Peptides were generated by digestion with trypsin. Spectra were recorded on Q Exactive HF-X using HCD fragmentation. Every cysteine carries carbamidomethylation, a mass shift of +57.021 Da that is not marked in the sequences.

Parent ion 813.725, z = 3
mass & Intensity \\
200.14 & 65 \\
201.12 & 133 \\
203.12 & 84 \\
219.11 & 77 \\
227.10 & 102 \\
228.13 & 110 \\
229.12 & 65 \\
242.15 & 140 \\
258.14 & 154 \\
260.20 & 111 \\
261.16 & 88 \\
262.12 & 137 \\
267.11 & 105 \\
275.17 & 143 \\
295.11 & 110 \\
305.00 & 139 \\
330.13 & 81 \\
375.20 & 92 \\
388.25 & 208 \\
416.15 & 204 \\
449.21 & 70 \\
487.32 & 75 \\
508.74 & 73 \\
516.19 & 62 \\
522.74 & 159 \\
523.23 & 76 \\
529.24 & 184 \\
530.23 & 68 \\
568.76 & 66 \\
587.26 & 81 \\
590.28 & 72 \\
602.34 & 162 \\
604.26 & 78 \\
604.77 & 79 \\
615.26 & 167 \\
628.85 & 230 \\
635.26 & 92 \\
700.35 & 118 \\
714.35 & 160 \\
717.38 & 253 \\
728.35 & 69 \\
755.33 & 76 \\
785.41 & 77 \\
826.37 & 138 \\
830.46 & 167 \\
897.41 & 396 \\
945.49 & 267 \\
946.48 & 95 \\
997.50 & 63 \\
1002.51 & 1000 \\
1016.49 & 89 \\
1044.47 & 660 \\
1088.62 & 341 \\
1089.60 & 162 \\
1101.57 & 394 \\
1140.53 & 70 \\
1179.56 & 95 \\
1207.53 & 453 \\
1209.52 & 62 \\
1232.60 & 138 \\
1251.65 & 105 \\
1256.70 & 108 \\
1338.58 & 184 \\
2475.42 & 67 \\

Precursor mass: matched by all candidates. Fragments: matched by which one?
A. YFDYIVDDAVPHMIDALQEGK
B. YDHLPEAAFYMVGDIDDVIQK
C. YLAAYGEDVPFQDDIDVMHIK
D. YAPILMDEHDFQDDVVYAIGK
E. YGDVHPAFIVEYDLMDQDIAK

Choice B (YDHLPEAAFYMVGDIDDVIQK). Matches (b and y ions) = 0 for A, 20 for B, 1 for C, 1 for D and 0 for E.

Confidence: firm
Explained peaks:
int DI-CO	201.12
int AF	219.11
int PE	227.10
int DI	229.12
int IQ	242.15
y2-NH3	258.14
int YM-CO	267.11
y2	275.17
int YM	295.11
int DDV	330.13
y3	388.25
b3	416.15
b8^2	449.21
y4	487.32
b9^2	522.74
b4	529.24
y5	602.34
y6-NH3	700.35
y6	717.38
b6	755.33
b7	826.37
y7	830.46
b8	897.41
y8	945.49
y9	1002.51
b9	1044.47
y10	1101.57
b10	1207.53
y11	1232.60
b11	1338.58